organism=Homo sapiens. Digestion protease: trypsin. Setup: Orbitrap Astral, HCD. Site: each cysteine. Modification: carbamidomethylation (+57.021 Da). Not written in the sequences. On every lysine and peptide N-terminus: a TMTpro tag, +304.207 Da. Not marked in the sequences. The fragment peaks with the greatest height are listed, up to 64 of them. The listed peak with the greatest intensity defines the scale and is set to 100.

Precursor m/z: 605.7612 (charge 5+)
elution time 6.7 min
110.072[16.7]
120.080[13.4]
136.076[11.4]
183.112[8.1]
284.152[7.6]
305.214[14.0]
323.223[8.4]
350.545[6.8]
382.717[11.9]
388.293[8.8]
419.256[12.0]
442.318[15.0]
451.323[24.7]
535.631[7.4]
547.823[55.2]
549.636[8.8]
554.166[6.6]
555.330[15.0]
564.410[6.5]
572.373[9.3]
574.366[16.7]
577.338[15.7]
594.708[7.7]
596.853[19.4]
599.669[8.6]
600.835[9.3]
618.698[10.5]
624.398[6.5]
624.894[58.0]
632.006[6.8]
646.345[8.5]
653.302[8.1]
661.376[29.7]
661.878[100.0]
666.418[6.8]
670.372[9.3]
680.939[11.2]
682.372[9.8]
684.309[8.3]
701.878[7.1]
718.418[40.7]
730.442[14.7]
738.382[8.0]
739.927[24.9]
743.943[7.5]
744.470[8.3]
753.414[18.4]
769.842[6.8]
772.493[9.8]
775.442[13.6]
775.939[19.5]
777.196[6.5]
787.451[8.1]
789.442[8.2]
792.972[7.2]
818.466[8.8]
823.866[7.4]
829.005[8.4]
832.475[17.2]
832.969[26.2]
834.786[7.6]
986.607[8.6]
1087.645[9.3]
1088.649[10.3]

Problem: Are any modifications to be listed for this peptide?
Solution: No, there is none to report.

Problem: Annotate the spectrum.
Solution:
| m/z | ion |
|---|---|
| 451.323 | y1+ +K |
| 442.318 | y2++ +K |
| 574.366 | y4++ +TY |
| 624.894 | y5++ +T |
| 419.256 | b1+ +N |
| 547.823 | b4++ +KQD |
| 661.878 | b6++ +LD |
| 718.418 | b7++ +I |
| 775.442 | b8++ +N |
| 832.475 | b9++ +N |
| 136.076 | imm. Y |
| 305.214 | tag ion |
| 775.939 | b8++ isotope |
| 832.969 | b9++ isotope |

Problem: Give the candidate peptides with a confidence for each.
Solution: NKQDLDINNITTYKK
Reliability: 99%
Other contenders: none found

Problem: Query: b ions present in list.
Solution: b1, b4, b6, b7, b8 and b9.